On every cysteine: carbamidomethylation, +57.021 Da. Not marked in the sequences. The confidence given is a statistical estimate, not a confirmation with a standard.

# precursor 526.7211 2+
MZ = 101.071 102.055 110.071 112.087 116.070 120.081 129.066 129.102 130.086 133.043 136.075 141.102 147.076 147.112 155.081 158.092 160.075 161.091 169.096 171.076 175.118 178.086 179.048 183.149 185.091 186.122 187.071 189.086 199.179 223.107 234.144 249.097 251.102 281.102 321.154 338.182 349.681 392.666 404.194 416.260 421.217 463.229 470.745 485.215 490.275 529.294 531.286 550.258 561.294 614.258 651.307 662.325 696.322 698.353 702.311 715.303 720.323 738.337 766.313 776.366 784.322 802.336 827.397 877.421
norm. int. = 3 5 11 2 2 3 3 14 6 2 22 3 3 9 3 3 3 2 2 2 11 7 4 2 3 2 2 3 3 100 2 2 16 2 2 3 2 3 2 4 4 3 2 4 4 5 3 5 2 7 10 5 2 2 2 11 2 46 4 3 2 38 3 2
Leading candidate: SYSTEM[Oxidation]YR (99%)
Mods: oxidation on M6 | Formula: C44H65N11O17S | Calculated monoisotopic mass: 1051.4281 Da | Error: -0.4 ppm | Bond coverage: 6 of 7 | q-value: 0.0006 | Measured neutral mass: 1051.428 Da
What each peak is: 102.055 -> immonium E | 112.087 -> immonium R-NH3 | 136.075 -> immonium Y | 158.092 -> y1-NH3 | 161.091 -> internal ST-CO | 171.076 -> internal ST-H2O | 175.118 -> y1 | 189.086 -> internal ST | 223.107 -> a2 | 251.102 -> b2 | 321.154 -> y2-NH3 | 338.182 -> y2 | 392.666 -> y6-H2O++ | 421.217 -> y3-CH4SO | 485.215 -> y3 | 550.258 -> y4-CH4SO | 614.258 -> y4 | 651.307 -> y5-CH4SO | 715.303 -> y5 | 738.337 -> y6-CH4SO | 784.322 -> y6-H2O | 802.336 -> y6

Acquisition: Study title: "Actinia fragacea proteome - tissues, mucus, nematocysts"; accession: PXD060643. Organism of origin: Actinia fragacea. Experimental condition: extract: SDT buffer protein extract, trypsin digest. Protein digestion was performed with trypsin. Acquisition instrument: Q Exactive HF.